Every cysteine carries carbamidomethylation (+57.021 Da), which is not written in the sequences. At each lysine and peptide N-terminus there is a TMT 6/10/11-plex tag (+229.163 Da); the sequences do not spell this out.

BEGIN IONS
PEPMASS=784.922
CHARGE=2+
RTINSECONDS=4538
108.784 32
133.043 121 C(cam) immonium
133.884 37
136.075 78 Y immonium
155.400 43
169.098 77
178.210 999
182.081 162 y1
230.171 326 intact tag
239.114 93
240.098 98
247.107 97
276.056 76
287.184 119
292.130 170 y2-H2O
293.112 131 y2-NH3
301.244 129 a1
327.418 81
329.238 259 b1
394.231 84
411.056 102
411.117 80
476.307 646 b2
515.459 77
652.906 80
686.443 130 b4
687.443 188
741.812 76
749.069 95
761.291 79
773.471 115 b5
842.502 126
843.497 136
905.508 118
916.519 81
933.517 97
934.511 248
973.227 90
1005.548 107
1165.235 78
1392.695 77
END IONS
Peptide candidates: {"VFPLSCVVQQY": "99%"}
Modifications: only the fixed ones
Explained intensity: 38%
Cleavages seen: 5 of 10
From protein: Mannose-6-phosphate isomerase (Mpi, Q924M7)
Location: 6-16
Organism: Mus musculus
Precursor neutral mass: 1567.829 Da

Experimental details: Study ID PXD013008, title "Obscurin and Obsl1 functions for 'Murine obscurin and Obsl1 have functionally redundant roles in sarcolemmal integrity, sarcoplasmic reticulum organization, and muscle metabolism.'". The sample was sourced from Mus musculus. Recorded for this sample: run type: fraction series; material: soleus muscle. Enzyme: trypsin. Setup: LTQ Orbitrap Elite, HCD.